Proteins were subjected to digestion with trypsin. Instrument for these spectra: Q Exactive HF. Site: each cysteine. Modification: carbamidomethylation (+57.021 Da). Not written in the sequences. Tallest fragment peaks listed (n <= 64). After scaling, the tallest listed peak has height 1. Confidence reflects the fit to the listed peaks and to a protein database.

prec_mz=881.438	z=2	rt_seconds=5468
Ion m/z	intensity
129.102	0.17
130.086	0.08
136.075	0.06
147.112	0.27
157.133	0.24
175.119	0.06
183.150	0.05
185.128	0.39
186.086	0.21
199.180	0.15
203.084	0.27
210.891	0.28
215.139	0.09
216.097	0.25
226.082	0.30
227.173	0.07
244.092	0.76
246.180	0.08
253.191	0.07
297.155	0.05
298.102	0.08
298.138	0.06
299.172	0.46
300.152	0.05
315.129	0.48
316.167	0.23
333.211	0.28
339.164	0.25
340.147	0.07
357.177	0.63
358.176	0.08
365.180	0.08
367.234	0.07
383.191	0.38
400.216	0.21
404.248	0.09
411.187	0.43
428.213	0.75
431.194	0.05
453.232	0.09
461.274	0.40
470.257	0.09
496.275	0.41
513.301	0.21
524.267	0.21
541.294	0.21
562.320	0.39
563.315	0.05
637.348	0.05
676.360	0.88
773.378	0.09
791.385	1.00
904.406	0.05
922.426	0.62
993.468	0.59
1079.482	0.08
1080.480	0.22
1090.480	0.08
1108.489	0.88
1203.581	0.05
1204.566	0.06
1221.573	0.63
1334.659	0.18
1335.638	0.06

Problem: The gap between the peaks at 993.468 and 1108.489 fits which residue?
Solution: The gap is 115.021, which matches aspartate (D), residue mass 115.027.

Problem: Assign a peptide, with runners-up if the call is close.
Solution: LANELLDAMN[Deamidated]NTGASVK
Est. probability: 0.95
Other contenders: -

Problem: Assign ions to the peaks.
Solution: y1-H2O at 129.10; y1-NH3 at 130.09; y1 at 147.11; a2 at 157.13; b2 at 185.13; int AN at 186.09; int LL-CO at 199.18; int AM at 203.08; int NT at 216.10; int NE-H2O at 226.08; int LL at 227.17; int NE at 244.09; y2 at 246.18; b3 at 299.17; int LDA at 300.15; int ANE at 315.13; y3 at 333.21; int NEL-H2O at 339.16; int NEL at 357.18; a4 at 400.22; y4 at 404.25; b4-NH3 at 411.19; b4 at 428.21; int LDAM at 431.19; y5 at 461.27; int NELL at 470.26; a5 at 513.30; b5-NH3 at 524.27; b5 at 541.29; y6 at 562.32; b6-NH3 at 637.35; y7 at 676.36; y8-H2O at 773.38; y8 at 791.39; y9 at 922.43; y10 at 993.47; y11-H2O at 1090.48; y11 at 1108.49; y12 at 1221.57; y13 at 1334.66